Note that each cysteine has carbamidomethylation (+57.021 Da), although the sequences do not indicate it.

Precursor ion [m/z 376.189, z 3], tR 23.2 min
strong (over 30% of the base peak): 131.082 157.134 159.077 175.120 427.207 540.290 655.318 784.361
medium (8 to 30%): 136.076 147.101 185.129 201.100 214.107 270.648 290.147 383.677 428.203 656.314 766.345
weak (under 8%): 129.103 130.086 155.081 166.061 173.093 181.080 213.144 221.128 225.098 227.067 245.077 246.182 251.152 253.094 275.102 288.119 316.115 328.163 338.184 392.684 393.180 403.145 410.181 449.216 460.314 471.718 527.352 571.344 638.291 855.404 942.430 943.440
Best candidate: AISAEDLHDR [0.99]
Molecular formula: C46H75N15O18; Cleavages seen: 8 of 9; Protein match: Phospho-2-dehydro-3-deoxyheptonate aldolase (dhs, Q57DB6); Stretches of unproven order: A1-I2
Explained peaks: 157.134 a2; 131.082 internal SA-CO; 655.318 y5; 784.361 y6; 540.290 y4; 427.207 y3; 175.120 y1; 159.077 internal SA; 383.677 y6-H2O²⁺; 290.147 y2; 428.203 y7²⁺; 766.345 y6-H2O; 185.129 b2; 270.648 y4²⁺; 214.107 y3²⁺; 471.718 y8²⁺; 316.115 internal AED; 392.684 y6²⁺; 328.163 y5²⁺; 855.404 y7; 245.077 internal ED; 225.098 internal HD-CO; 403.145 internal SAED; 410.181 y3-NH3; 253.094 internal HD; 638.291 y5-NH3; 227.067 internal ED-H2O; 288.119 internal SAE; 943.440 y8 M+1; 942.430 y8; 251.152 internal LH

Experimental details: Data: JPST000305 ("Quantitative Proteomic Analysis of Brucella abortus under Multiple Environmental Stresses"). organism=Brucella abortus. Brucella abortus was exposed for 3 h to seven single stresses (serum, nutrient starvation, acid/heat/salt/osmotic, peroxide/nitric oxide, oxygen deficiency, iron limitation, polymyxin B) and a combined multi-stress, then compared with a control grown in tryptic soy broth. Label-free proteomics quantified the proteome changes, with two biological and two technical replicates per condition. Experimental condition: strain: 104-M; material: cells. Protease for the digest: trypsin. Spectra were acquired on Q Exactive.